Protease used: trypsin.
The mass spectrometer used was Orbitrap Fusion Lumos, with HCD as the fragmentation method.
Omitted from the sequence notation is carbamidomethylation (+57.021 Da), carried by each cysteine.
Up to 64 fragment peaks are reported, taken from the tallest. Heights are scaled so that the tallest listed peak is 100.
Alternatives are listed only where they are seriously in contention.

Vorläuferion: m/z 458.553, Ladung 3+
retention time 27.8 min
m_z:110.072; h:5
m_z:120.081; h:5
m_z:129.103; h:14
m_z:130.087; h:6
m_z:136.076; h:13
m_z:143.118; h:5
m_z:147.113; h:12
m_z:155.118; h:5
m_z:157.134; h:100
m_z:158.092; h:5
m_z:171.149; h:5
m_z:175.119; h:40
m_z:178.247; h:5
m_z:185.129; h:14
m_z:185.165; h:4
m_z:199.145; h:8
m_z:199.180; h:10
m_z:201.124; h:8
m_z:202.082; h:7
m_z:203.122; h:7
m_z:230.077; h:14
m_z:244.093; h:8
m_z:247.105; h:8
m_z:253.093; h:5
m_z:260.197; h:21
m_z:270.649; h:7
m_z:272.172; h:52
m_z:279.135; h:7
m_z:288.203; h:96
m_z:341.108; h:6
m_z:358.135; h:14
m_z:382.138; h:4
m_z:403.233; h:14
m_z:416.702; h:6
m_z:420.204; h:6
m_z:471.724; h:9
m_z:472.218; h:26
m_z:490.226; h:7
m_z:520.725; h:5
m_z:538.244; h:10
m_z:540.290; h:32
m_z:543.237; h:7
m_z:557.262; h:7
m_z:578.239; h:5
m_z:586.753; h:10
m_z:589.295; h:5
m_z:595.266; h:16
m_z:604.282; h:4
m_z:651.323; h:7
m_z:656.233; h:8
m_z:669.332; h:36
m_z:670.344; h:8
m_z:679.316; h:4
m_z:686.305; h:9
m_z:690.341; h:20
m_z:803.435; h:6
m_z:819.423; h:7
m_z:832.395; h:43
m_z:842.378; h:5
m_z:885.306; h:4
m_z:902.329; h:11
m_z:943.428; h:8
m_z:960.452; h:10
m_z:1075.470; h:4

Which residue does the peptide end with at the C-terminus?
Arginine [R].

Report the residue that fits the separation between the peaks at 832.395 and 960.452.
The two peaks differ by 128.057; this matches glutamine (Q), residue mass 128.059.

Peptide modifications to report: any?
No modifications to list.

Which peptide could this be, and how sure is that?
AINDQYEHDIR
Certainty: confident
Other contenders: none

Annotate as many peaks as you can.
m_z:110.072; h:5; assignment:imm(H)
m_z:120.081; h:5; assignment:none
m_z:129.103; h:14; assignment:none
m_z:130.087; h:6; assignment:none
m_z:136.076; h:13; assignment:imm(Y)
m_z:143.118; h:5; assignment:none
m_z:147.113; h:12; assignment:none
m_z:155.118; h:5; assignment:none
m_z:157.134; h:100; assignment:a2
m_z:158.092; h:5; assignment:y1-NH3
m_z:171.149; h:5; assignment:none
m_z:175.119; h:40; assignment:y1
m_z:178.247; h:5; assignment:none
m_z:185.129; h:14; assignment:b2
m_z:185.165; h:4; assignment:none
m_z:199.145; h:8; assignment:none
m_z:199.180; h:10; assignment:none
m_z:201.124; h:8; assignment:none
m_z:202.082; h:7; assignment:internal-ND-CO
m_z:203.122; h:7; assignment:none
m_z:230.077; h:14; assignment:internal-ND
m_z:244.093; h:8; assignment:internal-DQ
m_z:247.105; h:8; assignment:none
m_z:253.093; h:5; assignment:internal-HD
m_z:260.197; h:21; assignment:none
m_z:270.649; h:7; assignment:y4²⁺
m_z:272.172; h:52; assignment:none
m_z:279.135; h:7; assignment:none
m_z:288.203; h:96; assignment:y2
m_z:341.108; h:6; assignment:none
m_z:358.135; h:14; assignment:internal-NDQ
m_z:382.138; h:4; assignment:internal-EHD
m_z:403.233; h:14; assignment:y3
m_z:416.702; h:6; assignment:y6²⁺
m_z:420.204; h:6; assignment:none
m_z:471.724; h:9; assignment:y7-H2O²⁺
m_z:472.218; h:26; assignment:y7-NH3²⁺
m_z:490.226; h:7; assignment:none
m_z:520.725; h:5; assignment:none
m_z:538.244; h:10; assignment:y8²⁺
m_z:540.290; h:32; assignment:y4
m_z:543.237; h:7; assignment:none
m_z:557.262; h:7; assignment:none
m_z:578.239; h:5; assignment:none
m_z:586.753; h:10; assignment:y9-NH3²⁺
m_z:589.295; h:5; assignment:none
m_z:595.266; h:16; assignment:y9²⁺
m_z:604.282; h:4; assignment:none
m_z:651.323; h:7; assignment:y5-H2O
m_z:656.233; h:8; assignment:none
m_z:669.332; h:36; assignment:y5
m_z:670.344; h:8; assignment:none
m_z:679.316; h:4; assignment:none
m_z:686.305; h:9; assignment:none
m_z:690.341; h:20; assignment:none
m_z:803.435; h:6; assignment:none
m_z:819.423; h:7; assignment:none
m_z:832.395; h:43; assignment:y6
m_z:842.378; h:5; assignment:none
m_z:885.306; h:4; assignment:none
m_z:902.329; h:11; assignment:none
m_z:943.428; h:8; assignment:y7-NH3
m_z:960.452; h:10; assignment:y7
m_z:1075.470; h:4; assignment:none

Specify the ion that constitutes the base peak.
Peak at m/z 157.134, assigned a2: the first 2 residues (AI), charge 1+, minus CO.

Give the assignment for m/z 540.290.
The peak at m/z 540.290 comes from y4, that is, the last 4 residues (HDIR), charge 1+.

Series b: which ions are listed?
b2.

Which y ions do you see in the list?
y1, y2, y3, y4, y5, y6, y7, y8 and y9.